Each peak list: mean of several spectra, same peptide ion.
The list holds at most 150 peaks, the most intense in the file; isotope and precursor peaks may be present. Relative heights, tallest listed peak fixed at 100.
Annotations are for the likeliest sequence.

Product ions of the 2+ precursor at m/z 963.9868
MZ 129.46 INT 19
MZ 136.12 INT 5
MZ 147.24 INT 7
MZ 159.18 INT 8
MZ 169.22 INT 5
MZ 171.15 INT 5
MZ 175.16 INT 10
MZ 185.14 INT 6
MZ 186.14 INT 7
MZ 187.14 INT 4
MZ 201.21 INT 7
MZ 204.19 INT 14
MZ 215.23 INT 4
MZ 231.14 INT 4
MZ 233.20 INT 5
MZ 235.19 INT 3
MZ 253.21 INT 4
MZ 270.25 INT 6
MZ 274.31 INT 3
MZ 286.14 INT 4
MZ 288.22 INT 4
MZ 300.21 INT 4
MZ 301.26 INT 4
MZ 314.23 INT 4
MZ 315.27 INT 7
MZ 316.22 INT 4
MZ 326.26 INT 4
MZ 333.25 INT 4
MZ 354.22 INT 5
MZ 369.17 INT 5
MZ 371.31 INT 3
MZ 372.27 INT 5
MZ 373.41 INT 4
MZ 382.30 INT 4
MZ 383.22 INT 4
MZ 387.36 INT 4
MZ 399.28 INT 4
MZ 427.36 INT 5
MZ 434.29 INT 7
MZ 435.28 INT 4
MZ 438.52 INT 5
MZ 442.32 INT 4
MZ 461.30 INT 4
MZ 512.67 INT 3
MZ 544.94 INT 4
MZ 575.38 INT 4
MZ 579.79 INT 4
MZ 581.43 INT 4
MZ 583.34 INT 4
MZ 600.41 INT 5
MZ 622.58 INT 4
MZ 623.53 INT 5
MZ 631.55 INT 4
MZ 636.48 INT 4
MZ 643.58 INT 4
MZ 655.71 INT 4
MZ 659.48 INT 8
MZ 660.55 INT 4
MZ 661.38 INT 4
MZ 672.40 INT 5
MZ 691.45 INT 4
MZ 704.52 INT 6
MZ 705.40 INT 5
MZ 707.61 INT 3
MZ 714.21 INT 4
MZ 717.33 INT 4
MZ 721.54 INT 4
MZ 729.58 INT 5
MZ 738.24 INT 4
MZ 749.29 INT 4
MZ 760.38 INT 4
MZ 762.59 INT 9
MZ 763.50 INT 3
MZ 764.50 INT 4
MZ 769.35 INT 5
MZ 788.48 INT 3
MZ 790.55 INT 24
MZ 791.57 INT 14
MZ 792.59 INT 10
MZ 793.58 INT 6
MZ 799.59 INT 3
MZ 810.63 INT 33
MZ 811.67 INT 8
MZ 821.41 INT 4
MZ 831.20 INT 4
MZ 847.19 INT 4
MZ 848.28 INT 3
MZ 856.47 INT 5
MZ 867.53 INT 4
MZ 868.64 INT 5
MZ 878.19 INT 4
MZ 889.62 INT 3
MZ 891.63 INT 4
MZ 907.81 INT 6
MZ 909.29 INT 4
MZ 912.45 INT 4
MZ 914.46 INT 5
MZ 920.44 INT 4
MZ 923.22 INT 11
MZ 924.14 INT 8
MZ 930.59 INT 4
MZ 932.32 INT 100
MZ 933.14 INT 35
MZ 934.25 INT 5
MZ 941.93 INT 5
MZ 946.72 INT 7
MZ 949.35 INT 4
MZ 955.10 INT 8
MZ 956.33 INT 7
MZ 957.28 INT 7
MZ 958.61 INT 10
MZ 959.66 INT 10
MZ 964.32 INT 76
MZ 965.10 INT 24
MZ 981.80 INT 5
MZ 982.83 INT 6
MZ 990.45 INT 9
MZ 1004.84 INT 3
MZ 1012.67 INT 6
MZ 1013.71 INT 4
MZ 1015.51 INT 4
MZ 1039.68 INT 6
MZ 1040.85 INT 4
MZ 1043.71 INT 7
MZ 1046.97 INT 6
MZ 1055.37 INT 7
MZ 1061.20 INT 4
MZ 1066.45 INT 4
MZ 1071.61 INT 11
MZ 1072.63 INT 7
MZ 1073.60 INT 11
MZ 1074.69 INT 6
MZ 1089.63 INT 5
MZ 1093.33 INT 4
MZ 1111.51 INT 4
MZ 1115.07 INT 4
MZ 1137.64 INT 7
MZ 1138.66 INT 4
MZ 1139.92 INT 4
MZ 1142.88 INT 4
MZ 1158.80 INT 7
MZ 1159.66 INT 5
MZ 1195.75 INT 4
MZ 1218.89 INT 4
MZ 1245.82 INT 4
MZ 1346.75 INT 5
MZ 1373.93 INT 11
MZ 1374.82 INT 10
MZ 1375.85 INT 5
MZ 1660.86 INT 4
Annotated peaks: b6 = 790.55; y2 = 204.19; b6+i = 791.57; b9 = 1071.61; b8 = 958.61; a6 = 762.59; b5 = 659.48; y11 = 1137.64; b10 = 1158.80; y4 = 434.29; y1 = 147.24; b9+i = 1072.63; y3-H2O = 315.27; b2 = 270.25; b10+i = 1159.66; y8 = 856.47; b12 = 1346.75; y7 = 769.35; y11+i = 1138.66; y3 = 333.25; b3-NH3 = 382.30; b3 = 399.28; a5 = 631.55; b2-NH3 = 253.21; b5+i = 660.55; y5 = 581.43; b11 = 1245.82; a3 = 371.31
Matches:
#1 IREIFMPALSSTM[+15.9949]TEGK (prob. 99%)
Modifications: oxidation on M13
Theoretical neutral mass: 1925.9591 Da
Cleavages seen: 13 of 16

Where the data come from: Species sampled: Zea mays. Method used for fragmentation: HCD. The fragment scans are low resolution (about ±0.5 m/z).